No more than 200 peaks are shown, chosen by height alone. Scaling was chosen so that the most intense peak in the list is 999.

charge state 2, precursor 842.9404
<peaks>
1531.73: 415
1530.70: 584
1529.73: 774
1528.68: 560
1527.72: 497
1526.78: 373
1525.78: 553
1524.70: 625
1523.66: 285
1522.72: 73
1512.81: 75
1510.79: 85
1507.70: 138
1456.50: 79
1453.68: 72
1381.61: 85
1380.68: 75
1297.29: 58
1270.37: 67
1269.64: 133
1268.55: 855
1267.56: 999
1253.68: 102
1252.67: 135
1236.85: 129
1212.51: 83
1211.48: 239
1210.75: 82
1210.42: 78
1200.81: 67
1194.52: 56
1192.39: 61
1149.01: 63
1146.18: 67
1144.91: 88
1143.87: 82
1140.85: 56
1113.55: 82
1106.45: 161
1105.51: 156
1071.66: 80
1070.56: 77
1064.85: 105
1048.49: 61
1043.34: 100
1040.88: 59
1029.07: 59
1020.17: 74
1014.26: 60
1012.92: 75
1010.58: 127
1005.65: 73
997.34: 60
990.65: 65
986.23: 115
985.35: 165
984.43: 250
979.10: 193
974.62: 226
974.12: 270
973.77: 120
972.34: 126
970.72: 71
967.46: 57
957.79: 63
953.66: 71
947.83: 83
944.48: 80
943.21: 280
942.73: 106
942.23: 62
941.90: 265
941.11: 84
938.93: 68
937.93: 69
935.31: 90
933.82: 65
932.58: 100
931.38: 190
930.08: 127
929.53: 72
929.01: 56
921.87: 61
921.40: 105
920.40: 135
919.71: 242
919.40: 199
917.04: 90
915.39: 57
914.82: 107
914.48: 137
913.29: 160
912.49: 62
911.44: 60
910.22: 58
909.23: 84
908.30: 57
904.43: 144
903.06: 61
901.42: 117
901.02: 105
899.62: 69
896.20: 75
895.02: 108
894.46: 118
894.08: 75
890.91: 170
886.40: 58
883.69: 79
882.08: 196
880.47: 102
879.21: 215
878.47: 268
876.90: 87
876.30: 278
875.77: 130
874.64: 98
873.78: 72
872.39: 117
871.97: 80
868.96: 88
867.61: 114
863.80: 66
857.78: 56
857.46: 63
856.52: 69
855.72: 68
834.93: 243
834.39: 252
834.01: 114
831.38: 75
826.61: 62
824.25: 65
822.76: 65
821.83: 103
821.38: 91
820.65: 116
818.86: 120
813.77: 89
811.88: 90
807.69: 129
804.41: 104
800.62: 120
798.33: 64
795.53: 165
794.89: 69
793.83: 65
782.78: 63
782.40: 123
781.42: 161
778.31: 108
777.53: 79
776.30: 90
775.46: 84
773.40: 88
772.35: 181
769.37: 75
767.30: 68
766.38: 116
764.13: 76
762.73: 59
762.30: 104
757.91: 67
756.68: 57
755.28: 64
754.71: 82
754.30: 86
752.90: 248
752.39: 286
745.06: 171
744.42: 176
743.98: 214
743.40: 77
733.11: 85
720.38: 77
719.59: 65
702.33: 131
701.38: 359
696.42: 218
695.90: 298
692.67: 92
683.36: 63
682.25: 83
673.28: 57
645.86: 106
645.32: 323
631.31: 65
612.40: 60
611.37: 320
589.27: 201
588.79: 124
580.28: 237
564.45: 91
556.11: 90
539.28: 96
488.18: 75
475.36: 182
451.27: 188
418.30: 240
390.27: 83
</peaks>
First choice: [+304.2071]-LGPEAFWFNSGR
Certainty: probable
Lower-ranked matches: none in contention
PTMs: a TMTpro tag on the N-terminus
Monoisotopic mass: 1683.8694 Da
Share of listed intensity explained: 19%
Bond coverage: 10 of 11
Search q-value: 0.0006
Observed mass: 1683.866 Da
Order not fixed by the main ion series: N9-S10
Assignments:
a(1): 390.27
b(1): 418.30
b(2): 475.36
y(5): 580.28
b(4): 701.38
b(4) 13C: 702.33
a(5): 744.42
y(6): 766.38
y(6) 13C: 767.30
b(5): 772.35
b(5) 13C: 773.40
precursor-H2O 2+: 834.01
b(6)-H2O: 901.42
y(7): 913.29
b(6): 919.40
y(8)-NH3: 967.46
y(8): 984.43
y(8) 13C: 985.35
b(7): 1105.51
y(9): 1113.55
b(8): 1252.67
b(8) 13C: 1253.68
y(11): 1267.56
y(11) 13C: 1268.55
b(10): 1453.68
b(11): 1510.79

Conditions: The material is from Macaca mulatta. The sample: run type: fraction series; material: seminal fluid; mixed conditions: pre-THC, moderate THC, heavy THC and post-discontinuation samples plus pooled reference. The proteins had been digested by trypsin. Spectra from Orbitrap Fusion. Fragment m/z values are accurate only to about 0.5.